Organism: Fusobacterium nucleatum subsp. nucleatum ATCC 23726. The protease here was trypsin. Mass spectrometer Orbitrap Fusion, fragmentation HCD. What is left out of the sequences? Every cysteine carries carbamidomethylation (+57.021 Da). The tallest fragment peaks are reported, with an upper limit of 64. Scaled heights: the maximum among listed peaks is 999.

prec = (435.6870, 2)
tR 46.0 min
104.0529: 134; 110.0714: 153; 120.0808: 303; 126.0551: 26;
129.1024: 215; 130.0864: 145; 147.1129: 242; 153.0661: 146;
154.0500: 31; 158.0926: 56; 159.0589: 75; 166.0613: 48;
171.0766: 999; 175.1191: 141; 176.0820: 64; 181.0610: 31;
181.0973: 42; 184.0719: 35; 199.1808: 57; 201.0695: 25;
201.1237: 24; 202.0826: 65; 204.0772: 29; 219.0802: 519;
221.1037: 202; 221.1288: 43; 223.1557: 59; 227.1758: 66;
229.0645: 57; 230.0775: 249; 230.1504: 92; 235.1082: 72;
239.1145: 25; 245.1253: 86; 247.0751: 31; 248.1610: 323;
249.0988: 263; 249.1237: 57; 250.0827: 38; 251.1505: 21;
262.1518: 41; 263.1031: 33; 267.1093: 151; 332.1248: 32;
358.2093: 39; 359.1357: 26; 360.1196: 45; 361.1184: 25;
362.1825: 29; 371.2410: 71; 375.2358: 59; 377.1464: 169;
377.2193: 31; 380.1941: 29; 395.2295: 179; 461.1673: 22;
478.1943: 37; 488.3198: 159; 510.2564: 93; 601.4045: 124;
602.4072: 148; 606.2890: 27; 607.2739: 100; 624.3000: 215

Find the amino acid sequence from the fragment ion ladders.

The precursor m/z of 435.6870 at charge 2+ translates to a neutral mass of 869.359 Da.

y-ion ladder, read starting at the C-terminus, from H2O plus a proton (19.018):
y1 147.1129: +128.0951 = K
y2 248.1610: +101.0481 = T
y3 395.2295: +147.0685 = F
y4 510.2564: +115.0269 = D
y5 624.3000: +114.0436 = N
Last y -> MH+ (whole peptide): 246.07 = a gap consistent with D + M

The b series goes from the N-terminus, and its starting value is a proton (1.007):
b2 247.0751: +246.0678 = a gap consistent with D + M
b3 361.1184: +114.0433 = N

These singly charged ions give only part of the sequence: [246.0678]NDFTK.

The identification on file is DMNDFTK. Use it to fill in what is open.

The gap of 246.0678 is DM, calculated 246.067.
Peptide mass: 869.359 Da (calculated).

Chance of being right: 99%
Ions assigned: 219.0802 is a(2), 248.1610 is y(2), 120.0808 is Imm-F, 147.1129 is y(1), 129.1024 is y(1)-H2O, 624.3000 is y(5), 395.2295 is y(3), 377.1464 is NDF internal, 130.0864 is y(1)-NH3, 104.0529 is Imm-M, 607.2739 is y(5)-NH3, 510.2564 is y(4), 230.1504 is y(2)-H2O, 229.0645 is b(2)-H2O, 478.1943 is NDFT internal, 377.2193 is y(3)-H2O, 247.0751 is b(2), 606.2890 is y(5)-H2O, 361.1184 is b(3)
Likely also present: EHILLSR (2+, m/z 434.26): 175.1191 is y(1), 262.1518 is y(2), 267.1093 is b(2), 375.2358 is y(3), 380.1941 is b(3), 488.3198 is y(4), 601.4045 is y(5)